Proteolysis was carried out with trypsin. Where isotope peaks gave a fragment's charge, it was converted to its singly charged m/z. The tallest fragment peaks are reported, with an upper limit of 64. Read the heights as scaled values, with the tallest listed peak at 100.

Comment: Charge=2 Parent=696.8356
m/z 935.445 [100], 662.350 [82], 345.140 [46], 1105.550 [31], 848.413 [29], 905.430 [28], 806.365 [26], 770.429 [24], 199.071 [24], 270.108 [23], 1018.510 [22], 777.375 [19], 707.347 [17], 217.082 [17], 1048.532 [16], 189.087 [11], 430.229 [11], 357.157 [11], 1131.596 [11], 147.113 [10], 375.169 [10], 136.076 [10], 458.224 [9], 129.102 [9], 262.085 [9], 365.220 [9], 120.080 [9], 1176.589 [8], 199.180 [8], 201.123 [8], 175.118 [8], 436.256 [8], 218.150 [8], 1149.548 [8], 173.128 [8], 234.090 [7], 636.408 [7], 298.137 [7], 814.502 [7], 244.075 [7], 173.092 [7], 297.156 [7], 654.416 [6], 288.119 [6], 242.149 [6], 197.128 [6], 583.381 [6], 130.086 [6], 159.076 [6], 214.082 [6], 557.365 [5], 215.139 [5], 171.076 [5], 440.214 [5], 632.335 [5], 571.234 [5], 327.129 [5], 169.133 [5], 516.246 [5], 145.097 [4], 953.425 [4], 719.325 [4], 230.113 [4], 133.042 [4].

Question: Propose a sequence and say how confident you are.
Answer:
#1 C(cam)TILVSNLDSDR (fairly high, 90%)

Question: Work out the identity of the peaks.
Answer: y8 = 905.430 | y7 = 806.365 | y9 = 1018.510 | b3-H2O = 357.157 | y10 = 1131.596 | b3 = 375.169 | b2 = 262.085 | y1 = 175.118 | a2 = 234.090 | b2-H2O = 244.075 | y6 = 719.325 | a1 = 133.042